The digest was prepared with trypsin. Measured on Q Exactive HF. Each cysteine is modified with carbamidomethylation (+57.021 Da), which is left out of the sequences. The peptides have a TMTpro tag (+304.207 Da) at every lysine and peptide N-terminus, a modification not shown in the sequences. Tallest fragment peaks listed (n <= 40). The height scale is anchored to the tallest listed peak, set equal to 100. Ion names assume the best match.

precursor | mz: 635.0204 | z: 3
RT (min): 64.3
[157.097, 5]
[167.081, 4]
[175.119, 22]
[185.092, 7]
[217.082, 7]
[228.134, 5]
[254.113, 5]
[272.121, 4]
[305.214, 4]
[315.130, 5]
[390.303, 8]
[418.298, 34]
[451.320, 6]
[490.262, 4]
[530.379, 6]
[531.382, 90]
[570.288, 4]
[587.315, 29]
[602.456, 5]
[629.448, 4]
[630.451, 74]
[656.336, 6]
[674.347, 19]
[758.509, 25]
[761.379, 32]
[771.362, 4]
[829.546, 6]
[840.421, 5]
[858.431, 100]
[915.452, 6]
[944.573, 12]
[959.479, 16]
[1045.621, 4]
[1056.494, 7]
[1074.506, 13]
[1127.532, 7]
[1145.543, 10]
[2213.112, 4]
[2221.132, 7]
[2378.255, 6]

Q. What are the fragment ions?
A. 157.097 (PS-CO internal); 167.081 (PS-H2O internal); 175.119 (y1); 185.092 (PS internal); 217.082 (DT internal); 228.134 (VQ internal); 305.214 (whole tag); 315.130 (QAD internal); 390.303 (a1); 418.298 (b1); 490.262 (y4); 531.382 (b2); 570.288 (y5-NH3); 587.315 (y5); 602.456 (a3); 630.451 (b3); 656.336 (y6-H2O); 674.347 (y6); 758.509 (b4); 761.379 (y7); 829.546 (b5); 840.421 (y8-H2O); 858.431 (y8); 944.573 (b6); 959.479 (y9); 1045.621 (b7); 1056.494 (y10-H2O); 1074.506 (y10); 1127.532 (y11-H2O); 1145.543 (y11)

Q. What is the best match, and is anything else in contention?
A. ILVQADTPSSPSIDR
Assignment confidence: high

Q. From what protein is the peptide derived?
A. Neural cell adhesion molecule 1 (Ncam1, P13596), residues 504 to 518.